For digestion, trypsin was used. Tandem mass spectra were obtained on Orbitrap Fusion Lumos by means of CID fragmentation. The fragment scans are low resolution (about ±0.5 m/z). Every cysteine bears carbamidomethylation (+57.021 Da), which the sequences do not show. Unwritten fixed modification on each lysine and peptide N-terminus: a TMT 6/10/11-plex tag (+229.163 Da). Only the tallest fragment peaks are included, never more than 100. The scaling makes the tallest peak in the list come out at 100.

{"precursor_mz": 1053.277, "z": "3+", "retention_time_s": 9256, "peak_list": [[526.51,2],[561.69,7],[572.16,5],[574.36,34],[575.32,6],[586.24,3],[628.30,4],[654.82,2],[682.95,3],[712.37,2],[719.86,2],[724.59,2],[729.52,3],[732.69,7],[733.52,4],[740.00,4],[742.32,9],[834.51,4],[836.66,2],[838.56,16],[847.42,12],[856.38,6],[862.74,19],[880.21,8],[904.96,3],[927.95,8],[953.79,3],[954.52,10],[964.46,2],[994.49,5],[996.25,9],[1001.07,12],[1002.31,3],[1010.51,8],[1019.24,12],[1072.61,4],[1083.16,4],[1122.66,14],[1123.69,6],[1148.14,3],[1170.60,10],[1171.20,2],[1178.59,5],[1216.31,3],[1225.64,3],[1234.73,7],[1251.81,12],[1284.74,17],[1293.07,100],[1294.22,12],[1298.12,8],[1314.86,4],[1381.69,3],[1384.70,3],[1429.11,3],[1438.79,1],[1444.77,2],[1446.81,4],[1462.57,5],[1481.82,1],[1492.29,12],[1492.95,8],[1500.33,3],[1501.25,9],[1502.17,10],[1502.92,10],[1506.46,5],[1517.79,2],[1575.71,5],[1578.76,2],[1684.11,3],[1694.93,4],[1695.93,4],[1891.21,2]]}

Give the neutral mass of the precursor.
Taking the proton mass 1.00728 off the m/z and then multiplying by 3 gives 3156.809 Da.

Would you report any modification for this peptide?
No, none to report.

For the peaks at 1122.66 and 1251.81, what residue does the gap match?
Gap 129.15: glutamate (E), residue mass 129.04.

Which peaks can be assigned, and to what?
y5 (1122.66), y6 (1251.81), y9 (1578.76), y10 2+ (838.56), y12 (1891.21), y13 2+ (994.49), y17 2+ (1293.07), b3 (574.36), b5 (742.32), b7 (1170.60), b9 (1381.69), b12 (1694.93), b14 2+ (954.52), y6-NH3 (1234.73), y8-NH3 (1446.81), b3 isotope (575.32), y5 isotope (1123.69), b12 isotope (1695.93)

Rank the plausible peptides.
TQDPAKAPNTPDVLEIEFKK (near certain, 99%)

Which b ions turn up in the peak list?
b3, b5, b7, b9, b12 and b14.

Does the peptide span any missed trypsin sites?
n = 2; after K6 and K19.